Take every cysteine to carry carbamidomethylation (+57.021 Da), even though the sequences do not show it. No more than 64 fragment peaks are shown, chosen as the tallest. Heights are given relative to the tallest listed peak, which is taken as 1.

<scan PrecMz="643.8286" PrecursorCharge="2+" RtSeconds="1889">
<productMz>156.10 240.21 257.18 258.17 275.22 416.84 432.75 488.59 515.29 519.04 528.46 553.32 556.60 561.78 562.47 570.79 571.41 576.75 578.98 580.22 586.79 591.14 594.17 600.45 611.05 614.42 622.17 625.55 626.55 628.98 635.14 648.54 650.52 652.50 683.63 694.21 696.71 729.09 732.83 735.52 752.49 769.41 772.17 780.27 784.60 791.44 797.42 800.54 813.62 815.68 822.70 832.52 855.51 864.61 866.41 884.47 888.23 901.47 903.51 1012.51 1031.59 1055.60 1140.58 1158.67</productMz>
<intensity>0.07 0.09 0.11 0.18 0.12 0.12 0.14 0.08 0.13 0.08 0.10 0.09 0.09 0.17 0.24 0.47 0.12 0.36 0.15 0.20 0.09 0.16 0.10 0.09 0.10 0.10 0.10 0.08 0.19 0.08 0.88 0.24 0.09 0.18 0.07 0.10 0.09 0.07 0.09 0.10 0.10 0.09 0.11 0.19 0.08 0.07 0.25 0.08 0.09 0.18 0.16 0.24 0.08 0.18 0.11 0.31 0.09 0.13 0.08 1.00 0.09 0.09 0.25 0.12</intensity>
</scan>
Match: NSREYFSKQK
Confidence: very high
Molecular formula: C56H87N17O18
Theoretical neutral mass: 1285.6415 Da
Bonds covered: 6 of 9
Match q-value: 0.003
From protein: thioredoxin-dependent peroxiredoxin (PRDX1, A0A6J0SYY9)
Protein's organism: Pogona vitticeps
Observed mass: 1285.643 Da
Identified fragments:
| m/z | ion |
|---|---|
| 257.18 | y2-H2O |
| 258.17 | y2-NH3 |
| 275.22 | y2 |
| 570.79 | b9^2 |
| 635.14 | precursor-H2O^2 |
| 650.52 | b5 |
| 797.42 | b6 |
| 800.54 | y6 |
| 866.41 | b7-H2O |
| 884.47 | b7 |
| 1012.51 | b8 |
| 1140.58 | b9 |

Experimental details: Sample source (organism): Pogona vitticeps. The digesting enzyme was trypsin. Instrument = Orbitrap Fusion Lumos. Fragment m/z values are accurate only to about 0.5.